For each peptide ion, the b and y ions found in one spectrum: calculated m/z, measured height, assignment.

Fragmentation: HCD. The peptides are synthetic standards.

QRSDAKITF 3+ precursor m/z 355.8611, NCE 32
166.086	89 y1
267.134	27 y2
285.167	5 b2
343.683	2 b6++
372.199	7 b3
400.225	8 b7++
487.226	38 b4
558.263	100 b5
686.358	21 b6

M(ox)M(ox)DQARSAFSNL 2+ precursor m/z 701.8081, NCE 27
132.102	10 y1
246.145	59 y2
295.078	37 b2
333.177	44 y3
410.105	21 b3
426.671	8 b7++
462.189	44 b8++
480.245	32 y4
535.723	55 b9++
538.164	14 b4
579.239	45 b10++
609.201	12 b5
636.261	82 b11++
638.314	11 y6
765.302	26 b6
794.416	21 y7
852.334	11 b7
865.453	23 y8
923.371	81 b8
993.511	23 y9
1070.439	100 b9
1108.538	59 y10
1157.471	59 b10
1271.514	10 b11

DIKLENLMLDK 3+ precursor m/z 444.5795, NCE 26
147.113	27 y1
188.116	1 y3++
229.118	13 b2
253.636	5 y4++
262.140	44 y2
310.178	2 y5++
357.213	6 b3
375.224	100 y3
470.297	7 b4
506.264	90 y4
552.310	53 y9++
599.340	21 b5
619.348	17 y5
713.383	47 b6
733.391	7 y6
826.467	13 b7
862.434	2 y7
975.518	6 y8

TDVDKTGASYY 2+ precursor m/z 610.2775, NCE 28
182.081	100 y1
217.082	66 b2
316.150	10 b3
345.145	33 y2
431.177	9 b4
432.177	4 y3
438.209	3 b9++
502.240	4 y9++
519.741	3 b10++
559.272	5 b5
660.320	8 b6
661.283	6 y6
717.341	3 b7
788.378	15 b8
789.378	18 y7
875.411	48 b9
904.405	52 y8
1003.473	61 y9
1038.474	38 b10
1118.500	15 y10

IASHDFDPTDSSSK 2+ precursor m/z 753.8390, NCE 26
147.113	5 y1
185.128	5 b2
234.145	9 y2
272.160	2 b3
321.177	5 y3
408.209	25 y4
409.219	18 b4
523.236	4 y5
524.246	27 b5
618.262	59 y11++
624.284	1 y6
661.778	100 y12++
671.315	12 b6
697.297	40 y13++
721.336	94 y7
786.342	74 b7
836.363	21 y8
983.432	30 y9
984.442	11 b9
1098.459	44 y10
1099.469	29 b10
1186.501	4 b11
1235.517	5 y11
1273.533	3 b12
1322.550	8 y12
1360.565	3 b13

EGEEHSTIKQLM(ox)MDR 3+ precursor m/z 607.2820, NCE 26
175.119	67 y1
469.233	67 y7++
568.222	33 y4
619.815	100 y10++
681.306	67 y5
688.345	100 y11++
752.866	33 y12++
809.364	67 y6